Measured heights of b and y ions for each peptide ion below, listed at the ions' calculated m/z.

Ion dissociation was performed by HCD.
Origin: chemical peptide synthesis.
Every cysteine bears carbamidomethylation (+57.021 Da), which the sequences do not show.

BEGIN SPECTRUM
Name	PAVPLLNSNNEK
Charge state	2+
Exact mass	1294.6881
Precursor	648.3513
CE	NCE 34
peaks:
    169.097 <100> (b2)
    147.113 <41> (y1)
    268.166 <21> (b3)
    1028.537 <8> (y9)
    504.241 <5> (y4)
    705.316 <4> (y6)
    390.198 <4> (y3)
    818.400 <4> (y7)
    1127.605 <3> (y10)
    276.155 <2> (y2)
END SPECTRUM

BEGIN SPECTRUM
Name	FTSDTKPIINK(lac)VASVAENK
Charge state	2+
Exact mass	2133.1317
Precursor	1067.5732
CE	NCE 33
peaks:
    1454.821 <100> (y13)
    261.156 <47> (y2)
    461.235 <43> (y4)
    718.373 <31> (y7)
    249.123 <27> (b2)
    552.230 <26> (b5)
    647.336 <24> (y6)
    1131.600 <19> (y10)
    451.182 <19> (b4)
    1244.684 <18> (y11)
    817.441 <14> (y8)
    390.198 <13> (y3)
    659.356 <12> (b11^2)
    147.113 <12> (y1)
    680.325 <11> (b6)
    727.914 <10> (y13^2)
    1003.546 <10> (b9)
    560.304 <9> (y5)
    1017.557 <9> (y9)
    890.462 <7> (b8)
    1582.916 <6> (y14)
    842.486 <6> (y15^2)
    1317.705 <6> (b11)
    1117.589 <5> (b10)
    777.378 <5> (b7)
    943.515 <5> (y17^2)
    1416.773 <5> (b12)
END SPECTRUM

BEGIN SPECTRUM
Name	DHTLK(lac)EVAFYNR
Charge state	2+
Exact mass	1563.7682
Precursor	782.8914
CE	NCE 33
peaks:
    1098.558 <100> (y8)
    175.119 <13> (y1)
    253.093 <12> (b2)
    1312.690 <7> (y10)
    1211.642 <6> (y9)
    898.442 <4> (y7)
    354.141 <4> (b3)
    549.783 <3> (y8^2)
    769.399 <3> (y6)
    670.331 <2> (y5)
    895.452 <1> (b7)
    452.225 <1> (y3)
    467.225 <1> (b4)
    796.384 <1> (b6)
    599.294 <1> (y4)
    667.341 <1> (b5)
    289.162 <1> (y2)
END SPECTRUM

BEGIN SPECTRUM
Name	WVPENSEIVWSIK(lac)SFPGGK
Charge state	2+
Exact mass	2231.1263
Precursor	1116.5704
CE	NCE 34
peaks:
    358.208 <100> (y4)
    592.309 <24> (y6)
    992.541 <23> (y9)
    1178.620 <22> (y10)
    505.277 <21> (y5)
    1277.689 <20> (y11)
    204.134 <12> (y2)
    261.156 <11> (y3)
    147.113 <11> (y1)
    792.425 <10> (y7)
    286.155 <10> (b2)
    905.509 <9> (y8)
END SPECTRUM

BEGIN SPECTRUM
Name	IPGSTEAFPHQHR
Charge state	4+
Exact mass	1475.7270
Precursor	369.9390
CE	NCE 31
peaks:
    337.678 <100> (y5^2)
    289.151 <43> (y4^2)
    175.119 <39> (y1)
    446.730 <26> (y7^2)
    440.236 <25> (y3)
    674.348 <20> (y5)
    411.212 <18> (y6^2)
    577.295 <14> (y4)
    312.178 <13> (y2)
    456.245 <10> (b5)
    511.252 <8> (y8^2)
    656.325 <8> (b7)
    585.288 <7> (b6)
    455.222 <6> (y12^3)
    211.144 <4> (b2)
    268.166 <3> (b3)
    355.198 <2> (b4)
    225.454 <2> (y5^3)
    561.776 <2> (y9^2)
    434.879 <1> (b12^3)
    583.285 <1> (b11^2)
    633.802 <1> (y11^2)
    156.593 <1> (y2^2)
    1021.496 <1> (y8)
    892.454 <1> (y7)
    274.477 <1> (y6^3)
    821.417 <1> (y6)
    519.256 <1> (b10^2)
    605.292 <1> (y10^2)
END SPECTRUM

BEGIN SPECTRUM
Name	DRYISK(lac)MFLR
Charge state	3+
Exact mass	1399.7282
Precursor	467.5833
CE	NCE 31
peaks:
    288.203 <100> (y2)
    566.312 <100> (y4)
    435.271 <84> (y3)
    435.199 <80> (b3)
    175.119 <76> (y1)
    835.431 <38> (b6)
    548.283 <22> (b4)
    766.428 <16> (y5)
    272.135 <14> (b2)
    853.460 <10> (y6)
    218.139 <9> (y3^2)
    283.660 <7> (y4^2)
    418.219 <6> (b6^2)
    966.471 <5> (b7)
    318.161 <4> (b5^2)
    383.718 <3> (y5^2)
    1113.540 <2> (b8)
END SPECTRUM